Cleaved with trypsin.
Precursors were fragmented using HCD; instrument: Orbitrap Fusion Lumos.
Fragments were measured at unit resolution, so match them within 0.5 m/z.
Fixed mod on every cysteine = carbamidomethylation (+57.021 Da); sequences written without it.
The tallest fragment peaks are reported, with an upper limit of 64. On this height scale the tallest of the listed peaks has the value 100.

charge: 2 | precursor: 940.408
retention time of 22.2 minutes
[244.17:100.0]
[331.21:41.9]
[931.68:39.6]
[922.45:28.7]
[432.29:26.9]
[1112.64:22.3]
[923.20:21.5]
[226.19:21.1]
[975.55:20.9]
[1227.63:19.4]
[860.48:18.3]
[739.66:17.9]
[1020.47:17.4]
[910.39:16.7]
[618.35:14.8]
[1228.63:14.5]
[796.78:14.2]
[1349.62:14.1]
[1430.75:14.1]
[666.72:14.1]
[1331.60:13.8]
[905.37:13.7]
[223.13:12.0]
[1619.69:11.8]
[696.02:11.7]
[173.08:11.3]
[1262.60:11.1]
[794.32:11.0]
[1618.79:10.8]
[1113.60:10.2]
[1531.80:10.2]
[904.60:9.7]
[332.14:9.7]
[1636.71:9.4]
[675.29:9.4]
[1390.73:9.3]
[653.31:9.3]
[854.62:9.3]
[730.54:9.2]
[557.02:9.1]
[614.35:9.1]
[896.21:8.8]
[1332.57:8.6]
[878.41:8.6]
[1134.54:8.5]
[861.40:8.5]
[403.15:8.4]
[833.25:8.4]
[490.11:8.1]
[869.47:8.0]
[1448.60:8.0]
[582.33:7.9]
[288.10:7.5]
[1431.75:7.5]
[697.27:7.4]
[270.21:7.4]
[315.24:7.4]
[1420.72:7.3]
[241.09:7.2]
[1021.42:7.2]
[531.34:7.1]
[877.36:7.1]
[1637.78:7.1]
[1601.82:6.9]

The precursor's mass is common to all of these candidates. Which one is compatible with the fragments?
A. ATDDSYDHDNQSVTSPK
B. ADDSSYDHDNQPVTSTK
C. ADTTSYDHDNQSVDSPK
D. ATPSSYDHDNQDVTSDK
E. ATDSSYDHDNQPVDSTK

A fits best.

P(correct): 0.99
Fragment assignments:
b2 173.08
y2-18 226.19
y2 244.17
b3-18 270.21
b3 288.10
y3 331.21
b4 403.15
y4 432.29
b5 490.11
y5 531.34
y10^2+ 557.02
y11^2+ 614.35
y6 618.35
b6 653.31
b12^2+ 675.29
y12^2+ 696.02
y13-18^2+ 730.54
y13^2+ 739.66
y15^2+ 854.62
y8 860.48
y8 iso1 861.40
a8 877.36
b8 905.37
precursor-18^2+ 931.68
y9 975.55
b9 1020.47
b9 iso1 1021.42
y10 1112.64
y10 iso1 1113.60
b10 1134.54
y11 1227.63
y11 iso1 1228.63
b11 1262.60
b12-18 1331.60
b12-18 iso1 1332.57
b12 1349.62
y12 1390.73
a13 1420.72
b13 1448.60
b15-17 1619.69
b15 1636.71
b15 iso1 1637.78